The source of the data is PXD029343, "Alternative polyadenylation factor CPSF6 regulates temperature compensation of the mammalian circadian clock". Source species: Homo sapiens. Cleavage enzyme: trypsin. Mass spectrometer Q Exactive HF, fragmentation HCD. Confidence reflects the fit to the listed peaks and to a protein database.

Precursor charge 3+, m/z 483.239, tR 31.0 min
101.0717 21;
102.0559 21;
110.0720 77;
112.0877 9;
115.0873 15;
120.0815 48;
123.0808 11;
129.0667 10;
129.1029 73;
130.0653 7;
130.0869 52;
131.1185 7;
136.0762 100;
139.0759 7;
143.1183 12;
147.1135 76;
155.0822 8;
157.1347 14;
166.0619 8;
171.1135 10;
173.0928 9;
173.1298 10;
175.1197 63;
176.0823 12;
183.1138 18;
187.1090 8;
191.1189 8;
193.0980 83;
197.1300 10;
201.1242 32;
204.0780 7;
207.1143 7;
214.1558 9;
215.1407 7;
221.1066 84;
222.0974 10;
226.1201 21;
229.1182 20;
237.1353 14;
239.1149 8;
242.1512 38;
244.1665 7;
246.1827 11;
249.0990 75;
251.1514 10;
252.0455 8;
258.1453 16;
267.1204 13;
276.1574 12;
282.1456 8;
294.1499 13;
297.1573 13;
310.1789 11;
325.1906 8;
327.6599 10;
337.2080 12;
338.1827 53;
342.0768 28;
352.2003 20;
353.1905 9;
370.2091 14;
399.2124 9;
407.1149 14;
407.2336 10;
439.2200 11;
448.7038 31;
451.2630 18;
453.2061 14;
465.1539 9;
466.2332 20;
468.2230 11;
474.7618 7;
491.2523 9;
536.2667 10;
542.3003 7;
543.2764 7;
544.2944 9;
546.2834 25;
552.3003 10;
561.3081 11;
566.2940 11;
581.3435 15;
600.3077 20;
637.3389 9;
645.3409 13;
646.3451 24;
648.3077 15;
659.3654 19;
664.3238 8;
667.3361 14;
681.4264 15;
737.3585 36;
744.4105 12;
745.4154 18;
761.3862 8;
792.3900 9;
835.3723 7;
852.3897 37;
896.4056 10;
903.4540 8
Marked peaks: {"Y immonium": 136.0762, "a2": 221.1066, "H immonium": 110.0720, "y1": 147.1135, "b2": 249.0990, "y1-H2O": 129.1029, "y1-NH3": 130.0869, "b8^2+": 448.7038, "Q immonium": 101.0717, "E immonium": 102.0559, "y10^2+": 600.3077, "y2-H2O": 258.1453, "internal PQAHVD": 648.3077, "y5": 667.3361, "internal PQA": 297.1573, "y2": 276.1574, "y3": 439.2200, "y4": 552.3003, "b8": 896.4056, "internal VDIY": 491.2523, "y7": 903.4540, "y9-NH3^2+": 543.2764}
Putative IDs:
* (-17.03)-QHPQAHVDIYEK, probability 99%
Monoisotopic mass: 1446.6892 Da; Bonds covered: 7 of 11; Neutral mass: 1446.695 Da